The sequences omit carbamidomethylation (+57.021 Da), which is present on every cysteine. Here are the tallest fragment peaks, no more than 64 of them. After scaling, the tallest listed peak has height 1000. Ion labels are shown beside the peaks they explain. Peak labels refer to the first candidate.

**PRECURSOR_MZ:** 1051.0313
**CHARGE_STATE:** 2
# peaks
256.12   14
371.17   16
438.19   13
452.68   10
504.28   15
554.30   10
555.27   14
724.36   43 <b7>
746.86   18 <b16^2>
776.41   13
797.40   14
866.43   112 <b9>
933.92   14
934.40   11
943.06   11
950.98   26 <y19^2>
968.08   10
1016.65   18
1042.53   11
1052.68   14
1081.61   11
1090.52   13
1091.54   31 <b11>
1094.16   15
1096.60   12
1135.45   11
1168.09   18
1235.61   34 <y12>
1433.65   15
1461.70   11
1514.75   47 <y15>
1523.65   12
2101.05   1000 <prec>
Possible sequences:
1) AEATTLHAAPQGAAMAVSTFR	90%
Modified residues: none; Chemical formula: C90H145N27O29S; Precursor error: +2.8 ppm; Cleavages seen: 6 of 20; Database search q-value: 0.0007; Species: Mus musculus; Residues the ladder does not order: A1-E2, A3-L6, P10-Q11, G12-A16, V17-R21

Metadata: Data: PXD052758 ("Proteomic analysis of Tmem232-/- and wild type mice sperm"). The sample originates from Mus musculus. The sample: material: sperm from caudal epididymis; time: 8 weeks old; multiplexed genotypes: Tmem232 knockout and wild type. Enzymatic digestion was performed using trypsin. The instrument was timsTOF Pro. Fragment m/z values are singly charged equivalents where a charge could be assigned, and as recorded otherwise.